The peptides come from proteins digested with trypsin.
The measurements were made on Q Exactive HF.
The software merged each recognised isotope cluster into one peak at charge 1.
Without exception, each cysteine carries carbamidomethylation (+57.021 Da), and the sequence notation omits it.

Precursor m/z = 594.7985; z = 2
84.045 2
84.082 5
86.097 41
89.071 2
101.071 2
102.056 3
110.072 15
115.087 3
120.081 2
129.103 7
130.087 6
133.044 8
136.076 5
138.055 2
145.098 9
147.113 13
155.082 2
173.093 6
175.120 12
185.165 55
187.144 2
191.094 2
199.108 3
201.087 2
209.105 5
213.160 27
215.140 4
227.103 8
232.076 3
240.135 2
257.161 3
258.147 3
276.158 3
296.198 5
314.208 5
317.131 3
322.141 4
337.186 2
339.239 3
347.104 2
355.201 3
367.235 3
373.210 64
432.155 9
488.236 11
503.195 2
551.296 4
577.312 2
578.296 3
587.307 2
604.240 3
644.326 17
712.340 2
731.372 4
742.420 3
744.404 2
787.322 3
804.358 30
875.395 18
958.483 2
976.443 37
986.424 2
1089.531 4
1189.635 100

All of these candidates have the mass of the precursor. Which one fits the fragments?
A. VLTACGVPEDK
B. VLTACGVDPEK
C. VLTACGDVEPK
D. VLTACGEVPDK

B, VLTACGVDPEK. Ion matches (b and y): 10 for A, 12 for B, 10 for C and 9 for D.

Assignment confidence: 0.99
Fragment ions:
y3: 373.210
a2: 185.165
immonium L/I: 86.097
y9: 976.443
y7: 804.358
b2: 213.160
y8: 875.395
y6: 644.326
y1: 147.113
y4: 488.236
internal-CGVD: 432.155
internal-TA-CO: 145.098
immonium C(cam): 133.044
internal-PE: 227.103
y1-H2O: 129.103
internal-TA: 173.093
y1-NH3: 130.087
b3-H2O: 296.198
b3: 314.208
immonium K-NH3: 84.082
y10: 1089.531
internal-LT: 215.140
internal-AC: 232.076
b4-H2O: 367.235
internal-CGV: 317.131
y2: 276.158
immonium E: 102.056
y2-H2O: 258.147
y3-H2O: 355.201
internal-PE-CO: 199.108
immonium E-H2O: 84.045
y5: 587.307
internal-TA-H2O: 155.082
internal-LT-CO: 187.144